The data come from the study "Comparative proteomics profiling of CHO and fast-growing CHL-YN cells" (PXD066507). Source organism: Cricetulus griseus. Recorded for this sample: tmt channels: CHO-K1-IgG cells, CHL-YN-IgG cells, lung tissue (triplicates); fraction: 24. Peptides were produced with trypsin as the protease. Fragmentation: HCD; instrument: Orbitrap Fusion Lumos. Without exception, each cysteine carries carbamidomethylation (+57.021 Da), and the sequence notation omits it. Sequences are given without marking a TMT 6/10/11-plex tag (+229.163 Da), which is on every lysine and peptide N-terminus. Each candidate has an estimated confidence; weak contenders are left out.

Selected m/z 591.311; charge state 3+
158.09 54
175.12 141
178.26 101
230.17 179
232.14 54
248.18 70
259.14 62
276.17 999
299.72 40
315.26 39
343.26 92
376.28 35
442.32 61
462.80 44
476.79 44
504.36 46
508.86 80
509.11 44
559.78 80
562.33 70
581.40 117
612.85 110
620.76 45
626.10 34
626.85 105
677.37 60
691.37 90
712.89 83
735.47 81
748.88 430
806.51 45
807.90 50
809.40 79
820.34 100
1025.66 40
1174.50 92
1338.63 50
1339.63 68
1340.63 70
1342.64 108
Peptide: IVRPGAEGNEEDTR (99%)
Mods: only the fixed ones
Elemental formula: C70[13C]4H123N22[15N]O27
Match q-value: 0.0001
Peak assignments: 276.17 [y2]; 748.88 [b12++]; 230.17 [tag ion]; 175.12 [y1]; 581.40 [b3-NH3]; 626.85 [b10++]; 820.34 [y7]; 343.26 [b1]; 1174.50 [y11]; 691.37 [b11++]; 735.47 [b5-NH3]; 562.33 [b9++]; 259.14 [y2-NH3]; 442.32 [b2]; 158.09 [y1-NH3]; 806.51 [b6-NH3]; 476.79 [b7++]; 299.72 [b3++]; 315.26 [a1]